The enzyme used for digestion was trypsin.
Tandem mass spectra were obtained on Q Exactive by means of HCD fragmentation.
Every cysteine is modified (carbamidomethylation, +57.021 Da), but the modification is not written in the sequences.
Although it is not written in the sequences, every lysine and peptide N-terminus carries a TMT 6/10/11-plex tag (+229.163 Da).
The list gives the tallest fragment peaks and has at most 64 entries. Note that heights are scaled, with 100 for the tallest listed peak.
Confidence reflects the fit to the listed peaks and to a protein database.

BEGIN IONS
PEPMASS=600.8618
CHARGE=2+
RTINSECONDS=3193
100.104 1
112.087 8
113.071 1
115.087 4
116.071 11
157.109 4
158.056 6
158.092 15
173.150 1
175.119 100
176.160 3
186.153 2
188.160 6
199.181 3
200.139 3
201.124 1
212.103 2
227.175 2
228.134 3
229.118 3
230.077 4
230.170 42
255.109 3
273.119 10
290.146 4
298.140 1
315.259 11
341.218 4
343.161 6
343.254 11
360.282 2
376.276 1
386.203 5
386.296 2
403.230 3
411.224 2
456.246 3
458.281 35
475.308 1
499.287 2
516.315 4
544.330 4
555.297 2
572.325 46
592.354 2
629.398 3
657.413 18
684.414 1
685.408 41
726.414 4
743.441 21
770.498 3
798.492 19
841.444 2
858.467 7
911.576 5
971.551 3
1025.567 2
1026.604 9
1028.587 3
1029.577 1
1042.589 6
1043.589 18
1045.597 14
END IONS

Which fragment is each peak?
y1 at 175.119, y2 at 290.146, y3 at 403.230, y4 at 516.315, y5 at 629.398, y6 at 743.441, y7 at 858.467, b1 at 343.254, b2 at 458.281, b3 at 572.325, b4 at 685.408, b5 at 798.492, b6 at 911.576, b7 at 1026.604, y1-18 at 157.109, y1-17 at 158.092, y2-17 at 273.119, y3-17 at 386.203, y4-17 at 499.287, y6-17 at 726.414, y7-17 at 841.444, b3-17 at 555.297, a1 at 315.259, a3 at 544.330, a4 at 657.413, a5 at 770.498, prec-17^2 at 592.354, internal-IL-28 at 199.181, internal-NI-28 at 200.139, internal-LD-28 at 201.124, internal-IL at 227.175, internal-NI at 228.134, internal-LD at 229.118, internal-DN at 230.077, internal-NIL at 341.218, internal-DNI at 343.161, internal-DNIL at 456.246, imm R-17 at 112.087, whole tag at 230.170

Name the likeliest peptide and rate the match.
LDNILLDR (0.99)

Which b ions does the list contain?
b1, b2, b3, b4, b5, b6 and b7.

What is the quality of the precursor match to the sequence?
The m/z calculates to 600.8611, so the error is +1.1 ppm.

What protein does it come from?
Protein kinase C theta type (Prkcq, Q02111), residues 507 to 514.

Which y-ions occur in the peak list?
y1, y2, y3, y4, y5, y6 and y7.